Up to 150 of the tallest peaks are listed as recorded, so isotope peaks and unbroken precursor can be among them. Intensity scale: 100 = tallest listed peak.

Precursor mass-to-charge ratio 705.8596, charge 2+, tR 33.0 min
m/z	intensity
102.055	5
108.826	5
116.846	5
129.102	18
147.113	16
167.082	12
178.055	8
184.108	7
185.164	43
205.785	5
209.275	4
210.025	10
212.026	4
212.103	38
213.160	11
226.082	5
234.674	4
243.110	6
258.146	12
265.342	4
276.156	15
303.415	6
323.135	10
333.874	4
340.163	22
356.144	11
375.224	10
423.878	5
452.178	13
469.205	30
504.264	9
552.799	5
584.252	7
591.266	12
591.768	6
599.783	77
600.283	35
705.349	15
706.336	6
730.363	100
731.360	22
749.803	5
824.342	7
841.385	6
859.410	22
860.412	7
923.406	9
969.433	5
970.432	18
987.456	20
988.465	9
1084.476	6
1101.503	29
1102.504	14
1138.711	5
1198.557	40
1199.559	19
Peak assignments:
mz,ion
147.113,y1 +K
276.156,y2 +E
375.224,y3 +V
504.264,y4 +E
730.363,y6 +PE
859.410,y7 +E
987.456,y8 +Q
1101.503,y9 +N
1198.557,y10 +P
599.783,y10 2+
213.160,b2 +IV
129.102,y1-H2O
258.146,y2-H2O
841.385,y7-H2O
970.432,y8-NH3
1084.476,y9-NH3
591.266,y10-NH3 2+
185.164,a2
184.108,internal PN-CO
212.103,internal PN
243.110,internal NQ
340.163,internal PNQ
356.144,internal EPE
469.205,internal PNQE
584.252,internal PEEVE
102.055,immonium E
591.768,y10-NH3 2+ isotope
600.283,y10 2+ isotope
731.360,y6 isotope
860.412,y7 isotope
988.465,y8 isotope
1102.504,y9 isotope
1199.559,y10 isotope
Peptide matches:
1. IVPNQEPEEVEK, probability 0.75
2. LVPNQEPEEVEK, probability 0.25
Measured neutral mass: 1409.705 Da

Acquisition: Protein digestion was performed with trypsin. Fragmentation: HCD; instrument: Q Exactive.